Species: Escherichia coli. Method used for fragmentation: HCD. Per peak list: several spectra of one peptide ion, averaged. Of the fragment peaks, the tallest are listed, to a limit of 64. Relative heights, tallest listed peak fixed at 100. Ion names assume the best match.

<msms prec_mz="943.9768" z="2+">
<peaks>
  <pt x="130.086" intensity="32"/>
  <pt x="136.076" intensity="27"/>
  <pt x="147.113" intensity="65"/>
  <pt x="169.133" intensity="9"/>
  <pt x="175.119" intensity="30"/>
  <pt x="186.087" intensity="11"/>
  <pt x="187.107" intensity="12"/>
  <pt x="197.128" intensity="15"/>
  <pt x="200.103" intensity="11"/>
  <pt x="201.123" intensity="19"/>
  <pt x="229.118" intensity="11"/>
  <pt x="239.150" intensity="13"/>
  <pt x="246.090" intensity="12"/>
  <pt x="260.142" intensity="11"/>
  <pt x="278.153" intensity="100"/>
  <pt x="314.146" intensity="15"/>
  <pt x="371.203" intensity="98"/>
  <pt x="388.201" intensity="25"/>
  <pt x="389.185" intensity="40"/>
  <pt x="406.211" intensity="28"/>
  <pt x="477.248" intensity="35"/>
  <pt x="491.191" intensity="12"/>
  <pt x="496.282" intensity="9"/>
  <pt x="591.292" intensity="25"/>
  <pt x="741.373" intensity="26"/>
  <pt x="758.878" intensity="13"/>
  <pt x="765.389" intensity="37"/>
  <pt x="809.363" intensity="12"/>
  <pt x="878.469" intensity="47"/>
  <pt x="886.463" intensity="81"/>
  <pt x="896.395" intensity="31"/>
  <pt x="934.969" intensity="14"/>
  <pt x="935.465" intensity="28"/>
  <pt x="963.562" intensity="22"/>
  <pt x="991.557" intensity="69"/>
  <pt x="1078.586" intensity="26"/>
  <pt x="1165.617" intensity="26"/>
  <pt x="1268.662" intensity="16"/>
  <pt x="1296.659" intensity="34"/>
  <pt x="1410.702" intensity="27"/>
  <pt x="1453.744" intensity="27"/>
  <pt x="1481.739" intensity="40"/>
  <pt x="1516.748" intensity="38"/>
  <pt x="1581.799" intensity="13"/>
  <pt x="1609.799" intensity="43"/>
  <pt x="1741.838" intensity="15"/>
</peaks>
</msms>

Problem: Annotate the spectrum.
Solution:
y1+	147.11
y2+	278.15
y3+	406.21
y4+	477.25
y5+	591.29
y7+	809.36
y8+	896.40
y14+	1516.75
y14++	758.88
y16++	886.46
b3+	371.20
b7+	765.39
b8+	878.47
b9+	991.56
b9++	496.28
b10+	1078.59
b11+	1165.62
b12+	1296.66
b13+	1410.70
b14+	1481.74
b14++	741.37
b15+	1609.80
y1-NH3+	130.09
y2-H2O+	260.14
y3-H2O+	388.20
y3-NH3+	389.19
a2+	187.11
a9+	963.56
a12+	1268.66
a14+	1453.74
a15+	1581.80
p-H2O++	934.97
p-NH3++	935.47
int(NA)	186.09
int(AQ)	200.10
int(IS)	201.12
int(MN)	246.09
int(NAQ)	314.15

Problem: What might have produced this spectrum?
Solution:
* DVRPPAELISSMNAQMK (confidence 0.99)

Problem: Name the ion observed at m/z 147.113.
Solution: The identity of the m/z 147.113 peak is y1+: the last residue (K), charge 1+.

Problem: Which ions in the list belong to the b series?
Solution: b3, b7, b8, b9, b10, b11, b12, b13, b14 and b15.

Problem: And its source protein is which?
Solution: Protein QmcA (qmcA, P0AA53), residues 161 to 177.

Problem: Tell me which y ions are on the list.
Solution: y1, y2, y3, y4, y5, y7, y8, y14 and y16.